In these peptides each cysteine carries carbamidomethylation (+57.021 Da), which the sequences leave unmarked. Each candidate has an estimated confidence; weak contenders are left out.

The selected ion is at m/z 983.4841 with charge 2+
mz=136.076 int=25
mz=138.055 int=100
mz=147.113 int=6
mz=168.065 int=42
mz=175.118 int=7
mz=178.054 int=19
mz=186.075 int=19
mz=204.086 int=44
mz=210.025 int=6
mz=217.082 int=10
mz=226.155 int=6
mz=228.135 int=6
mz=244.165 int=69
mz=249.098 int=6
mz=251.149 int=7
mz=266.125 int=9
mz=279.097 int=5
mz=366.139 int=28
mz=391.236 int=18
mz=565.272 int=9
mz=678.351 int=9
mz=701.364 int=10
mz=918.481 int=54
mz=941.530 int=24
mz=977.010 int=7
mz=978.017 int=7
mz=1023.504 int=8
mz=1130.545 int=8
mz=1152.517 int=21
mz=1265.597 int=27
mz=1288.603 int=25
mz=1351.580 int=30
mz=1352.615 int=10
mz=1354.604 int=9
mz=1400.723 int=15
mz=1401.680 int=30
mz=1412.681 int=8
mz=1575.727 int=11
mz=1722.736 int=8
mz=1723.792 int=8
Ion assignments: 147.113 y1 | 244.165 y2 | 391.236 y3 | 701.364 y5 | 1288.603 y10 | 1401.680 y11 | 228.135 b2 | 565.272 b5 | 678.351 b6 | 1152.517 b10 | 1265.597 b11 | 1412.681 b12 | 1575.727 b13 | 226.155 y2-H2O | 136.076 Y immonium
Candidate peptides:
  VQEAHLTEDQ(+0.98)IFYFPK 0.95
Intensity explained: 36%; Cleavages seen: 9 of 15; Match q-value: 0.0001; Residues whose order the peaks leave open: V1-Q2, E3-H5, T7-Q10

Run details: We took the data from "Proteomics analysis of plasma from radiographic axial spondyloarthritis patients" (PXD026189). organism=Homo sapiens. Sample conditions: material: depleted plasma; treatment: adalimumab; clinical group: axial spondyloarthritis, responder. Proteins were cut into peptides with trypsin. Spectrometer: Q Exactive HF.